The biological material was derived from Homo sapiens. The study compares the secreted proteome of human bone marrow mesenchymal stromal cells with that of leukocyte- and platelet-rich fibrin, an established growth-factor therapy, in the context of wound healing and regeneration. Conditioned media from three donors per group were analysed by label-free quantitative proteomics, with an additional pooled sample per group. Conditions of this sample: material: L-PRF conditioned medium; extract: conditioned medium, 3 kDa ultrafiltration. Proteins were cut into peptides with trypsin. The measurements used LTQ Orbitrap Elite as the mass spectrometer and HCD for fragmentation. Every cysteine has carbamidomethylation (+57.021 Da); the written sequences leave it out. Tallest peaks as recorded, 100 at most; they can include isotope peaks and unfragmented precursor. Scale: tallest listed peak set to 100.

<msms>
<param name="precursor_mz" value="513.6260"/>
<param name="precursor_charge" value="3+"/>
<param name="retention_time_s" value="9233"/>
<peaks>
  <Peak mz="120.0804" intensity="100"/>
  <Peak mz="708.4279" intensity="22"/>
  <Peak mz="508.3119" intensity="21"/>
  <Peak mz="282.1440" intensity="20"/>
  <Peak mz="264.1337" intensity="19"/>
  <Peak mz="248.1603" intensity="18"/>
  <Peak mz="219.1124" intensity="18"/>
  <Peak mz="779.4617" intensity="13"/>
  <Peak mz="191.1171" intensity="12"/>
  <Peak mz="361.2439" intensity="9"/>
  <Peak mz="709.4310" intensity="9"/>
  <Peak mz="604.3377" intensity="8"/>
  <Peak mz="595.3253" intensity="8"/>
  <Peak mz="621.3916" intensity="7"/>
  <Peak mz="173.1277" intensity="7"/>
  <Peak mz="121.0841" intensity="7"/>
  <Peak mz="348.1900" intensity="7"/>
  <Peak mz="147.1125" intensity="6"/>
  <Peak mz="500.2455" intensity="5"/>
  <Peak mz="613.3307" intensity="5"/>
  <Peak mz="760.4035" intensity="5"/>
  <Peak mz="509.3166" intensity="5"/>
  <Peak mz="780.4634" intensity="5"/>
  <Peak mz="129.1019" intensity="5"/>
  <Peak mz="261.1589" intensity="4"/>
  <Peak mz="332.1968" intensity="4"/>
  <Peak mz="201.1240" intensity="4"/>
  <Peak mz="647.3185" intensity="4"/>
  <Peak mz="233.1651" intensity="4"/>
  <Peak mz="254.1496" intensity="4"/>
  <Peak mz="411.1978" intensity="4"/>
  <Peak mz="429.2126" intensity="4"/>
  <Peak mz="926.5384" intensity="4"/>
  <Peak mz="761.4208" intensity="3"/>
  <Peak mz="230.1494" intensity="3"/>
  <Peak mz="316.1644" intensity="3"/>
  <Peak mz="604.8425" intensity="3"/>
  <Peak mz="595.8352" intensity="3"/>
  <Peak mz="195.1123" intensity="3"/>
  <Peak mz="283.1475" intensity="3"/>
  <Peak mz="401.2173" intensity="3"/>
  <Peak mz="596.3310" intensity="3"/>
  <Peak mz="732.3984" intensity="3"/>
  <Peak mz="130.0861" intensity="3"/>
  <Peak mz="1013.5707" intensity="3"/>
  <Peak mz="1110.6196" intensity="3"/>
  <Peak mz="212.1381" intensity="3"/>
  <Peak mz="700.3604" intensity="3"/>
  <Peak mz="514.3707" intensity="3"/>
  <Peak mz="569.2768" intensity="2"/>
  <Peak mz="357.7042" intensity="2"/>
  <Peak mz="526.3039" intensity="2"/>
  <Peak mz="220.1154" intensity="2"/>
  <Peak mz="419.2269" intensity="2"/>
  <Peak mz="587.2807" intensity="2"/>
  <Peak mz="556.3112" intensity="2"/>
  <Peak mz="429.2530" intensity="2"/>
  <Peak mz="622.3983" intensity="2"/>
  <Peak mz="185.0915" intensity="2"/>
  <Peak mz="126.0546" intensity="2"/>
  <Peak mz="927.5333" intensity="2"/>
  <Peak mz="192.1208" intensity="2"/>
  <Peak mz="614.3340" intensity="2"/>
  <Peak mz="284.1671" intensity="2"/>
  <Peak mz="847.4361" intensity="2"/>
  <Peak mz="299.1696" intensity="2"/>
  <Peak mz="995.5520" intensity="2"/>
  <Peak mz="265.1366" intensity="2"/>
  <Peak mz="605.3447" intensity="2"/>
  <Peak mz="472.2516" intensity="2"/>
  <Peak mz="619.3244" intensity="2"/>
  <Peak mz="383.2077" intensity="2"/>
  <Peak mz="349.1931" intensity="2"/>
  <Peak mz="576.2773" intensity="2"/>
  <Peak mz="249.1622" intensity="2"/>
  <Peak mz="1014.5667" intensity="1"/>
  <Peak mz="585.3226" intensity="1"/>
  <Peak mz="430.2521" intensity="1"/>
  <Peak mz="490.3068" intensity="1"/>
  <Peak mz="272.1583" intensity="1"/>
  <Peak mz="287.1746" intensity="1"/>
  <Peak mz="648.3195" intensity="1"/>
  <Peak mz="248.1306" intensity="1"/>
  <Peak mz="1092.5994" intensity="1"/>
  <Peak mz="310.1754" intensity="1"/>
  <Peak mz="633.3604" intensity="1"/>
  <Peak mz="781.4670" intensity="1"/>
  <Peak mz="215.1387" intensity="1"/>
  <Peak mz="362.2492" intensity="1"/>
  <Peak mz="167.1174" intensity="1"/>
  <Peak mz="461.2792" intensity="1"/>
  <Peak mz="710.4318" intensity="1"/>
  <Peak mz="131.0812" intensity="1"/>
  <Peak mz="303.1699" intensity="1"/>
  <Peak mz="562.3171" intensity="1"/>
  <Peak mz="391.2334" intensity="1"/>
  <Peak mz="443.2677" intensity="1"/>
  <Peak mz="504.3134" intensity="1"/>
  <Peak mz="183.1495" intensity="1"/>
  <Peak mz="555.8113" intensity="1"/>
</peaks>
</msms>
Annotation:
y1 +K 147.1125
y2 +T 248.1603
y3 +L 361.2439
y4 +F 508.3119
y5 +I 621.3916
y6 +S 708.4279
y7 +A 779.4617
y8 +F 926.5384
y9 +S 1013.5707
y10 +P 1110.6196
y10 2+ 555.8113
y11 2+ +P 604.3377
b2 +FA 219.1124
b3 +I 332.1968
b4 +P 429.2530
b5 +P 526.3039
b6 +S 613.3307
b7 +F 760.4035
y1-H2O 129.1019
y1-NH3 130.0861
y2-H2O 230.1494
y4-H2O 490.3068
y9-H2O 995.5520
y10-H2O 1092.5994
b6-H2O 595.3253
a2 191.1171
internal PP-CO 167.1174
internal SI-CO 173.1277
internal PS 185.0915
internal PP 195.1123
internal SI 201.1240
internal LT 215.1387
internal IF-CO 233.1651
internal ASI-H2O 254.1496
internal IF 261.1589
internal PPS-H2O 264.1337
internal ASI 272.1583
internal PPS 282.1440
internal SIF 348.1900
internal FASI 419.2269
internal PPSF 429.2126
internal PPSFA 500.2455
internal PPSFAS 587.2807
imm F 120.0804
imm F isotope 121.0841
a2 isotope 192.1208
b2 isotope 220.1154
y2 isotope 249.1622
internal PPS-H2O isotope 265.1366
internal PPS isotope 283.1475
internal SIF isotope 349.1931
y3 isotope 362.2492
y4 isotope 509.3166
b6-H2O isotope 596.3310
y11 2+ isotope 604.8425
y11 2+ 2nd isotope 605.3447
b6 isotope 614.3340
y5 isotope 622.3983
y6 isotope 709.4310
y6 2nd isotope 710.4318
y7 isotope 780.4634
y7 2nd isotope 781.4670
y9 isotope 1014.5667
Match: FAIPPSFASIFLTK [0.99]
Modifications: none; Molecular formula: C77H115N15O18; Monoisotopic mass: 1537.8545 Da; Matched intensity: 86%; Cleavages seen: 12 of 13; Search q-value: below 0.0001; Neutral mass: 1537.856 Da; Specificity: one end was not made by the enzyme